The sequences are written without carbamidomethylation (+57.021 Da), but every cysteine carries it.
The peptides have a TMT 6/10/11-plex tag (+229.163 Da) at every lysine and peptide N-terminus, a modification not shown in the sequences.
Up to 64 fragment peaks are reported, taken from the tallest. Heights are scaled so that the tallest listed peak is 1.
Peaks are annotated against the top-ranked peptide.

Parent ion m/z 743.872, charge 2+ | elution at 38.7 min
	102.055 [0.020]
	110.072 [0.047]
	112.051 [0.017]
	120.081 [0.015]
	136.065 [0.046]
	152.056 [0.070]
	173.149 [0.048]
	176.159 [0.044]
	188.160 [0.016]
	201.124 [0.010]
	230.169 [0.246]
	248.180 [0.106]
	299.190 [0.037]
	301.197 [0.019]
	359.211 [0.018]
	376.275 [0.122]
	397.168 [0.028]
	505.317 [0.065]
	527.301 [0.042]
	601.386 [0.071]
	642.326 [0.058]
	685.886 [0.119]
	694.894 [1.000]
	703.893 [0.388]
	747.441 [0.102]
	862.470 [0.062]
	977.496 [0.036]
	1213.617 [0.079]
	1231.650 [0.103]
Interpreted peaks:
m/z 376.275: y1 +K
m/z 505.317: y2 +E
m/z 747.441: y4 +LE
m/z 862.470: y5 +D
m/z 977.496: y6 +D
m/z 397.168: b1 +S[Phospho]
m/z 527.301: b3-H3PO4
m/z 642.326: b4-H3PO4
m/z 102.055: immonium E
m/z 230.169: cleaved tag
Matches:
- S[Phospho]IDDLEEK - 99%
PTMs: phosphorylation on S1; Matched intensity: 26%; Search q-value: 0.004; Neutral mass: 1485.729 Da; Order not shown by the fragments: L5-E6

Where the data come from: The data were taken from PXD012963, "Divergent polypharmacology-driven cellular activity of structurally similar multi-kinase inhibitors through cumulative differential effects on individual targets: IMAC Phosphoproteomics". Material from Homo sapiens was analysed. The sample: strain: NCI-H1155; material: cells; health: lung cancer cell line; dose: 1 µM; time: 3 h; extract: IMAC phosphopeptide enrichment; tmt channels: DMSO vehicle, foretinib, cabozantinib (duplicates each). Digestion of the proteins employed trypsin. MS/MS acquired on Q Exactive.